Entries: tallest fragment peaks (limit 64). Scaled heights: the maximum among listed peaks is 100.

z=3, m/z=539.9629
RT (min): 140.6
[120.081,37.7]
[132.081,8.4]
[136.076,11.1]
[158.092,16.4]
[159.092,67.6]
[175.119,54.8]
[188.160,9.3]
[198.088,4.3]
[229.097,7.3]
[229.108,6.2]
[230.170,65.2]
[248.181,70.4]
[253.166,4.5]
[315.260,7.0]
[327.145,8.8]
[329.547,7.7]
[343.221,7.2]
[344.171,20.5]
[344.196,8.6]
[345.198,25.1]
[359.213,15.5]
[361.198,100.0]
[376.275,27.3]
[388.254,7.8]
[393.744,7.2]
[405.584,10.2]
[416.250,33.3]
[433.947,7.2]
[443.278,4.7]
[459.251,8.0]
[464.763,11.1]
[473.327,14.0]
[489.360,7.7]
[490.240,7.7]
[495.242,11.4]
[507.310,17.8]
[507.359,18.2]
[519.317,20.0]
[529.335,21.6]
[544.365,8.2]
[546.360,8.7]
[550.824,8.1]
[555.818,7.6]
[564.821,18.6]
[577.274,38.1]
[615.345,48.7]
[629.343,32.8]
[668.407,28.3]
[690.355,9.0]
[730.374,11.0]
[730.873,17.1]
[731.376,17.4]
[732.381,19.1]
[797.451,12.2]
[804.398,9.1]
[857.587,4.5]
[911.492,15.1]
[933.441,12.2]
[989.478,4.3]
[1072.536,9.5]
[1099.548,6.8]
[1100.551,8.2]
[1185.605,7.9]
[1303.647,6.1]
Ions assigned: 158.092 y_1-NH3 | 159.092 immonium W | 175.119 y_1 | 230.170 intact tag | 343.221 b_3++ | 344.171 y_2-NH3 | 361.198 y_2 | 388.254 a_1 | 416.250 b_1 | 464.763 b_5++ | 490.240 y_3 | 529.335 b_2 | 555.818 b_7-H2O++ | 564.821 b_7++ | 577.274 y_4 | 629.343 b_8++ | 668.407 b_3-NH3 | 690.355 y_5 | 797.451 b_4-NH3 | 804.398 y_6 | 911.492 b_5-NH3 | 933.441 y_7 | 1185.605 y_9-NH3
Match: (tmt)-WIRENISEWR
Assignment confidence: confident
Mods: a TMT 6/10/11-plex tag on the N-terminus; Elemental formula: C71[13C]4H113N20[15N]O19; Calculated mass: 1616.8626 Da; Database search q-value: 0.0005; Protein: Ribose-phosphate pyrophosphokinase 1 (PRPS1, P60891); Observed mass: 1616.867 Da; Stretches of unproven order: none

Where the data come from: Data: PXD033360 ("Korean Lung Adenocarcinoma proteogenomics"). The sample material stems from Homo sapiens. The protein sample was treated with trypsin for digestion. Spectra were acquired by HCD fragmentation; the instrument was Q Exactive.